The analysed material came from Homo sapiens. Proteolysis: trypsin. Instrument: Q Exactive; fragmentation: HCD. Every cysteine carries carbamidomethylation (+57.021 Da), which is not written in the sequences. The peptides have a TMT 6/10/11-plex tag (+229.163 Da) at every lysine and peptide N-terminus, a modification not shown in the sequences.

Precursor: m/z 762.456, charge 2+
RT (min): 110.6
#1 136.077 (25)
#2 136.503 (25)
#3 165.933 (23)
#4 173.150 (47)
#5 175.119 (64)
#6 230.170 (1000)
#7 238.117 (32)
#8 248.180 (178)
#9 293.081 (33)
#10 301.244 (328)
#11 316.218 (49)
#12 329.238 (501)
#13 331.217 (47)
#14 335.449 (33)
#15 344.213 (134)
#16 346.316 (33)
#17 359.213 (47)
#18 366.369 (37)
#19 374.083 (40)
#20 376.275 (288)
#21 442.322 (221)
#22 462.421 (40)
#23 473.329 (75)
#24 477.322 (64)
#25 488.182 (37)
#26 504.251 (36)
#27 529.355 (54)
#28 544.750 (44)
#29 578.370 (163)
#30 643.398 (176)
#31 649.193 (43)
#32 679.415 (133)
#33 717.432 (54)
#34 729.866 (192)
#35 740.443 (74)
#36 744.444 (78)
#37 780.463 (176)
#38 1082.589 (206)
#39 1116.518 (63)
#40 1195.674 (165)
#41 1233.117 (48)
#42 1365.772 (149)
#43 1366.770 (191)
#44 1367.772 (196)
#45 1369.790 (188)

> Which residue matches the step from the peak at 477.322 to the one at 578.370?
It works out to 101.048, which fits threonine (T) (residue mass 101.048).

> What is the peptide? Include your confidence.
VLSNTTTTTK
Confidence in the match: very high

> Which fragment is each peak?
230.170 → cleaved tag
301.244 → a_1
329.238 → b_1
376.275 → y_1
442.322 → b_2
477.322 → y_2
529.355 → b_3
578.370 → y_3
643.398 → b_4
679.415 → y_4
744.444 → b_5
780.463 → y_5
1082.589 → y_8
1195.674 → y_9